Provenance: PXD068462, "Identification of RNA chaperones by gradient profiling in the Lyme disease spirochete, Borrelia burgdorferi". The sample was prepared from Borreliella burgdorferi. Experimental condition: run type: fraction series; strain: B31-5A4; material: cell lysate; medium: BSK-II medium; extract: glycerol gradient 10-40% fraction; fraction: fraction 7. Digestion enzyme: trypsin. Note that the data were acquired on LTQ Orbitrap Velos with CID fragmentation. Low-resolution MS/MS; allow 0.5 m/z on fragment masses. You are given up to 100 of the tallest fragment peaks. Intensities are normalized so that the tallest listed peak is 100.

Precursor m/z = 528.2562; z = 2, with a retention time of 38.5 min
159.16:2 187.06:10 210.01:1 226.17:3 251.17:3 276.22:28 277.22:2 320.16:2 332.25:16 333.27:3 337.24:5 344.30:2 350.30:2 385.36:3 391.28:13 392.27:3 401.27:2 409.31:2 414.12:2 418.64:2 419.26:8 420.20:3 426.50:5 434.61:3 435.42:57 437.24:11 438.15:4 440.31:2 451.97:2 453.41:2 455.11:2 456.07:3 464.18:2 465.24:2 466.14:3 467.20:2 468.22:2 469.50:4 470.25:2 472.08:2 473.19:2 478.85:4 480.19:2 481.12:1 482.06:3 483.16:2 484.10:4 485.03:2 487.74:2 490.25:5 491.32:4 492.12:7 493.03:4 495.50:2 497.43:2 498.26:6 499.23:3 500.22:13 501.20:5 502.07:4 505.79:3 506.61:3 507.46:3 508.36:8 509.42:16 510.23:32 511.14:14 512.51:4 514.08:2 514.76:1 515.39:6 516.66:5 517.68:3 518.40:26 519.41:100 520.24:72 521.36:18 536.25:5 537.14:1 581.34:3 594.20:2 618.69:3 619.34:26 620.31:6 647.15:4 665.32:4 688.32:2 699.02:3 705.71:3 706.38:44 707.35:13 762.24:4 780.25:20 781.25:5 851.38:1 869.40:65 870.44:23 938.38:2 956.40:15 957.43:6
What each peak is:
276.22: y2
391.28: y3
520.24: y4
619.34: y5
706.38: y6
869.40: y7
435.42: y7^2
956.40: y8
187.06: b2
350.30: b3
437.24: b4
536.25: b5
665.32: b6
780.25: b7
938.38: y8-18
332.25: b3-18
419.26: b4-18
518.40: b5-18
159.16: a2
519.41: parent-18^2
392.27: y3+i
420.20: b4-18+i
438.15: b4+i
521.36: y4+i
537.14: b5+i
620.31: y5+i
707.35: y6+i
781.25: b7+i
870.44: y7+i
957.43: y8+i
Top hit: VSYSVEDTR, very strong, 99%
Modifications: none
Error: +4.5 ppm
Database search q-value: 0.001
From protein: DNA-directed RNA polymerase subunit alpha (rpoA, O51455)
Residues: 194-202
Protein's organism: Borreliella burgdorferi